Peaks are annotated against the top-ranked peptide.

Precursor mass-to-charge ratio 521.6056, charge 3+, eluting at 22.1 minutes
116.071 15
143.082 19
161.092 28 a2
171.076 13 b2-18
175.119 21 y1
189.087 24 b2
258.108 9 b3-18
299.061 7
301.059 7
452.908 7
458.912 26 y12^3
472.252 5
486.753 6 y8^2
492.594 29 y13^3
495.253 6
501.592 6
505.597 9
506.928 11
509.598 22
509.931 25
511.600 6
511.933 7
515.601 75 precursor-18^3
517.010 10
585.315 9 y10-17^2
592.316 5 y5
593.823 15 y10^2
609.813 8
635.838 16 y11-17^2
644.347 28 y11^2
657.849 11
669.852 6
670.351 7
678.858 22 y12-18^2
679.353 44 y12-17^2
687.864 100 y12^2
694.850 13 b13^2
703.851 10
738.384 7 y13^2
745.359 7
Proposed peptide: STSTTIRSHSSSRR [99%]
PTMs: none | Calculated mass: 1561.7921 Da | Cleavages seen: 7 of 13 | Observed mass: 1561.795 Da

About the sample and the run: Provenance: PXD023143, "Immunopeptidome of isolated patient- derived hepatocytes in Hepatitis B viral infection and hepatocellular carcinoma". The sample comes from Homo sapiens. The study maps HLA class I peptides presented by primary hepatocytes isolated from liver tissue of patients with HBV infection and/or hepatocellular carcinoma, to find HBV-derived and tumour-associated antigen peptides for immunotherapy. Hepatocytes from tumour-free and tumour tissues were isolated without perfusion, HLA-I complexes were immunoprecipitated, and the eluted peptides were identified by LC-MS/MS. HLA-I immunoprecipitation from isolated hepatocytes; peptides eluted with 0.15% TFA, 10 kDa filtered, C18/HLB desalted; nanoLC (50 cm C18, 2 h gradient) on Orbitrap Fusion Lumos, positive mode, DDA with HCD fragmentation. The sample: extract: HLA-I bound peptides (immunoprecipitation). No protease was used to prepare these peptides. Mass spectrometer: Orbitrap Fusion Lumos. Fragmentation method: HCD.